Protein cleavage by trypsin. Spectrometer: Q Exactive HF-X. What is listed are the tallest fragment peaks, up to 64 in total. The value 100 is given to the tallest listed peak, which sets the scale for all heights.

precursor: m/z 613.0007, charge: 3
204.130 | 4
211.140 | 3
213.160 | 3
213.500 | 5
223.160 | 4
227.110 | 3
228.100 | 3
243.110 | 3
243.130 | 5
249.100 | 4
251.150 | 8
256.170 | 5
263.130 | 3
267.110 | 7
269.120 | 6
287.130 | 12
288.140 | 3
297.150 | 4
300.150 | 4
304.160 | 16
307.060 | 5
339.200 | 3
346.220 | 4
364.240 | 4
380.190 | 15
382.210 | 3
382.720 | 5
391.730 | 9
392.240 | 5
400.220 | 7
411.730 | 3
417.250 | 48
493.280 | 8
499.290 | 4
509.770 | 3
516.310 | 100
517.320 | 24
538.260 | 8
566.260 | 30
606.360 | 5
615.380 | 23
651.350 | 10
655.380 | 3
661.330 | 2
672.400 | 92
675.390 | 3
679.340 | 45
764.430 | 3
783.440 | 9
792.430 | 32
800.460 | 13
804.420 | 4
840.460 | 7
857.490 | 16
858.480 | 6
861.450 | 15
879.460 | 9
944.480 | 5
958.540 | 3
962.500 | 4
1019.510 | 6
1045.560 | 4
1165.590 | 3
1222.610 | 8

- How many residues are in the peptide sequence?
  17 residues in total.

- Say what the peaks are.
  304.160 y2, 417.250 y3, 516.310 y4, 615.380 y5, 672.400 y6, 800.460 y7, 857.490 y8, 958.540 y9, 1045.560 y10, 300.150 b3, 566.260 b5, 679.340 b6, 792.430 b7, 879.460 b8, 1165.590 b11, 1222.610 b12, 661.330 b13++, 287.130 y2-NH3, 400.220 y3-NH3, 499.290 y4-NH3, 655.380 y6-NH3, 783.440 y7-NH3, 391.730 y7-H2O++, 840.460 y8-NH3, 861.450 b8-H2O, 962.500 b9-H2O, 1019.510 b10-H2O, 538.260 a5, 651.350 a6, 764.430 a7, 213.160 internal-VL, 243.110 internal-GQG, 249.100 internal-EH-H2O, 251.150 internal-HL, 267.110 internal-EH, 380.190 internal-LEH, 493.280 internal-LEHL

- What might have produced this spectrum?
  1. DALEHLLSTGQGVVLER (0.99)

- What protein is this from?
  NADH dehydrogenase [ubiquinone] 1 alpha subcomplex subunit 10, mitochondrial (Ndufa10, Q561S0), residues 145 to 161; the same sequence is also encoded elsewhere (other genes: 1).